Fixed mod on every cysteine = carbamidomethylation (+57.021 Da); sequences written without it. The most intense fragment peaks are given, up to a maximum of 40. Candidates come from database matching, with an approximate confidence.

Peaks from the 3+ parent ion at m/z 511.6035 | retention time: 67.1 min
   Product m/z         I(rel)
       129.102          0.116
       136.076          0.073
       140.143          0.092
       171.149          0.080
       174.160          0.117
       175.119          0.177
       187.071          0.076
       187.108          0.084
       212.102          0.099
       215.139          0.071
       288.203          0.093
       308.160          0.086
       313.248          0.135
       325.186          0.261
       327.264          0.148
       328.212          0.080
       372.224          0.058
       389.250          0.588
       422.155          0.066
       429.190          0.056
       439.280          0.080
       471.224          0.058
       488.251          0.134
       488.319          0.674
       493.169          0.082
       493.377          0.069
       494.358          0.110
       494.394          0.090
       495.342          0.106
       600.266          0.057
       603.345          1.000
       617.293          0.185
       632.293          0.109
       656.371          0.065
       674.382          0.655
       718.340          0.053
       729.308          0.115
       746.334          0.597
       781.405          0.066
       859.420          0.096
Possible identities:
* NPLYEEIADVTIR 0.99
PTMs: none
Chemical formula: C68H109N17O23
Bonds covered: 11 of 12
Neutral mass: 1531.789 Da
Stretches of unproven order: N1-P2
Explained peaks:
136.076  immonium Y
175.119  y1+
187.071  int. AD
212.102  b2+
215.139  int. TI
288.203  y2+
308.160  b3-NH3+
325.186  b3+
372.224  y3-NH3+
389.250  y3+
422.155  int. YEE
471.224  b4-NH3+
488.251  b4+
488.319  y4+
600.266  b5-NH3+
603.345  y5+
617.293  b5+
632.293  int. PLYEE
656.371  y6-H2O+
674.382  y6+
718.340  a6+
729.308  b6-NH3+
746.334  b6+
859.420  b7+

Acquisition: The proteins underwent trypsin digestion. MS/MS acquired on Q Exactive HF.